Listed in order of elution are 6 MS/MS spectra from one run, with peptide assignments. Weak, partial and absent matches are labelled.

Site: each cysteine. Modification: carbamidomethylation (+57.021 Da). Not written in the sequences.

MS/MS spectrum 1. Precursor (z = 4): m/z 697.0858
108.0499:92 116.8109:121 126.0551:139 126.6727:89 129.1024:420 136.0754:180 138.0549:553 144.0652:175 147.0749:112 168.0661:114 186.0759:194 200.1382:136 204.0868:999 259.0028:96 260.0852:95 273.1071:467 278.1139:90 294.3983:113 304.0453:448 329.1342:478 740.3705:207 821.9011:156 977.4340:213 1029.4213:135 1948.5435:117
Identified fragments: y8 at 977.4340, y12^2 at 740.3705, y13^2 at 821.9011, y1-H2O at 129.1024, Imm-Y at 136.0754
Interpretation: IKDEQGDENLYNIFKEDESEIQK selected as M+1
How sure: 60%
Also possible: nothing close

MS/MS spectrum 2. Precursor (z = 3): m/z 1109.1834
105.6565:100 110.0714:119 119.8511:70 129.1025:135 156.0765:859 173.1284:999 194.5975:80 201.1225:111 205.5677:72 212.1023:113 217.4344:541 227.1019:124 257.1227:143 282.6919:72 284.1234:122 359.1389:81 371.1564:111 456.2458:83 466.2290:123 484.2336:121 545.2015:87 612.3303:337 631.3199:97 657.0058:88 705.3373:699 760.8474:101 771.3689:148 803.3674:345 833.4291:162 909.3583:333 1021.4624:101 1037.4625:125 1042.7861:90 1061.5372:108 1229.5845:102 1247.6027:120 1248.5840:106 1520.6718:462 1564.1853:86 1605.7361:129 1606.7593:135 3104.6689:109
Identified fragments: y1 at 156.0765, y2 at 257.1227, y6 at 705.3373, y7 at 833.4291, y9 at 1061.5372, y11 at 1247.6027, y14 at 1605.7361, y14^2 at 803.3674, b2 at 201.1225, b5 at 484.2336, y11-H2O at 1229.5845, y14-CH4SO^2 at 771.3689, b5-H2O at 466.2290, a2 at 173.1284, a5 at 456.2458, int PN at 212.1023, int PE at 227.1019, int PEG at 284.1234, int PNM[Oxidation] at 359.1389, int PEGS at 371.1564, int PNM[Oxidation]AD at 545.2015, int PEGSIK at 612.3303, Imm-H at 110.0714
Interpretation: TVPEGSIKPYEGFEADPNM[Oxidation]ADLDKPGFFTH
How sure: 90%
Also possible: nothing close

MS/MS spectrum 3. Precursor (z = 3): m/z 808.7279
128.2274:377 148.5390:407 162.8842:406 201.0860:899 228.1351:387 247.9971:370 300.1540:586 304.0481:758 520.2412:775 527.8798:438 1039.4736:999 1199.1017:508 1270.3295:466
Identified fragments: y9 at 1039.4736, y9^2 at 520.2412, b2 at 201.0860, b3 at 300.1540, int LN at 228.1351
Interpretation: AEVIEVLNISEGEPGFSDEIM[Oxidation]K selected as M+2
How sure: 50%
Also possible: AEVIEVLNISEGEP[Oxidation]GFSDEIMK selected as M+2 - 5%
Positional isomers that this scan does not fully resolve.

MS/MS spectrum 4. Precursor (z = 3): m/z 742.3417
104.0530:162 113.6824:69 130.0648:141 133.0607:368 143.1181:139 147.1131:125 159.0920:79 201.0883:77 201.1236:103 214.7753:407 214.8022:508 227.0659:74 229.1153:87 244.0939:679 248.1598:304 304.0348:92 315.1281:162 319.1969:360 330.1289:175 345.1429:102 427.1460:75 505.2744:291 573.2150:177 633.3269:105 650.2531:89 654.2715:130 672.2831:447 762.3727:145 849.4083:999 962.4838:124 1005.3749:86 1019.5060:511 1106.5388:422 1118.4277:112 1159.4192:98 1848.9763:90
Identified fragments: y1 at 147.1131, y2 at 248.1598, y3 at 319.1969, y4 at 505.2744, y5 at 633.3269, y6 at 762.3727, y7 at 849.4083, y8 at 962.4838, y9 at 1019.5060, y10 at 1106.5388, b2 at 244.0939, b3 at 315.1281, b5 at 573.2150, b6 at 672.2831, b9 at 1005.3749, b2-NH3 at 227.0659, b4-NH3 at 427.1460, b6-H2O at 654.2715, int LS at 201.1236, int EV at 229.1153, int AEE at 330.1289, Imm-M at 104.0530, Imm-W at 159.0920
Interpretation: DQAEEVMSDLSGISEQWATK selected as M+1
How sure: 99%
Also possible: nothing close

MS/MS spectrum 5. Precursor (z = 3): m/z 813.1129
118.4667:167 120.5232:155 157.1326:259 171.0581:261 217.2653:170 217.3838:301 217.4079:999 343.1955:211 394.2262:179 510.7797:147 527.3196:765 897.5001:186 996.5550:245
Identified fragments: y8 at 897.5001, y9 at 996.5550, b4 at 343.1955, b6 at 527.3196, a2 at 157.1326
Interpretation: AISAIASILDNEELVEQIPSPVK selected as M+1
How sure: 60%
Also possible: nothing close

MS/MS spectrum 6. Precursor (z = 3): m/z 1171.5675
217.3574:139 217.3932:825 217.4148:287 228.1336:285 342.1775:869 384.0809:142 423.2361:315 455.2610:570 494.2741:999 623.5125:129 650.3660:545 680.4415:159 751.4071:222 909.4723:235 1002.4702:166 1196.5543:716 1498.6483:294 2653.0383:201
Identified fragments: y3 at 423.2361, y4 at 494.2741, y6 at 650.3660, y7 at 751.4071, y9 at 909.4723, y12 at 1196.5543, y15 at 1498.6483, b2 at 228.1336, b3 at 342.1775, b4 at 455.2610
Interpretation: INNIPDDLGTAVNVVTMVFGNMGDDSATGVAFTR selected as M+1
How sure: 90%
Also possible: nothing close

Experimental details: Derived from Thermodesulfobium acidiphilum. Proteome survey of the acidophilic sulfate-reducing bacterium Thermodesulfobium acidiphilum strain 3127-1. A single cell digest was fractionated off-line by strong cation exchange, and each fraction was analysed by LC-MS/MS. There are no experimental groups. SDC lysis with TCEP/CAA, tryptic digestion, SDB-RPS StageTip desalting, SCX StageTip step fractionation; nanoLC on C16 column, 120-min gradient, Q Exactive HF DDA top15 HCD. Sample details: run type: fraction series; strain: 3127-1; material: cells; extract: tryptic peptides, SCX fractionated. Proteins were proteolysed with trypsin. MS2 fragmentation method: HCD.